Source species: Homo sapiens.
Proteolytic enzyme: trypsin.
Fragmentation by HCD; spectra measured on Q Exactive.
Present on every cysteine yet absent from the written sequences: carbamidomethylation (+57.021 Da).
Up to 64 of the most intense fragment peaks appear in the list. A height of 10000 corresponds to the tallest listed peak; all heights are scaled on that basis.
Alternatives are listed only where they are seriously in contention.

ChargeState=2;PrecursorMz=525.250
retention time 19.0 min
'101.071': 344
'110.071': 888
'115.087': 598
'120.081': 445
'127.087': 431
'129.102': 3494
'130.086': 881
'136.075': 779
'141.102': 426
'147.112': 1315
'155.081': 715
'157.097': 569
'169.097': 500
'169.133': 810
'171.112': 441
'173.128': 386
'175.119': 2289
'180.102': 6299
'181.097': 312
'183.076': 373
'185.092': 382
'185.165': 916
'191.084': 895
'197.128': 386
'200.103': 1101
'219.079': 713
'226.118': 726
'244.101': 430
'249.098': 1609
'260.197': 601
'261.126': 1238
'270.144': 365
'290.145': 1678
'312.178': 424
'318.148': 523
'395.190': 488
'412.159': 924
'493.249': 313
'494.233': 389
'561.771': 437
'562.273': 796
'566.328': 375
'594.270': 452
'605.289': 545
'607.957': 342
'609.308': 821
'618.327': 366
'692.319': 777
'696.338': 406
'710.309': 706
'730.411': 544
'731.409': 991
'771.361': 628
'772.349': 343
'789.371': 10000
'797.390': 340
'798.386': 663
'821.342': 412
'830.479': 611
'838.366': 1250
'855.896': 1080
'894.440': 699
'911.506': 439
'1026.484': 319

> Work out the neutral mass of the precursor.
The expression (m/z − 1.00728) × 2 evaluates to 1048.485 Da.

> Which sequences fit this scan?
IM(+15.99)PSSLDDR
Confidence: near certain, 99%
Not ruled out: none

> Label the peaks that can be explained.
m/z 175.119: y1 +R
m/z 290.145: y2 +D
m/z 605.289: y5 +SLD
m/z 692.319: y6 +S
m/z 789.371: y7 +P
m/z 395.190: y7++
m/z 261.126: b2 +IM(+15.99)
m/z 771.361: y7-H2O
m/z 772.349: y7-NH3
m/z 197.128: b2-CH4SO
m/z 493.249: parent-CH4SO++

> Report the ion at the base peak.
What appears at m/z 789.371 is y7, namely the last 7 residues (PSSLDDR), charge 1+.

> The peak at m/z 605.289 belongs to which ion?
What appears at m/z 605.289 is y5, namely the last 5 residues (SLDDR), charge 1+.

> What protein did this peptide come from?
Dedicator of cytokinesis protein 1 (DOCK1, Q14185), residues 1616 to 1624.

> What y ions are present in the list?
y1, y2, y5, y6 and y7.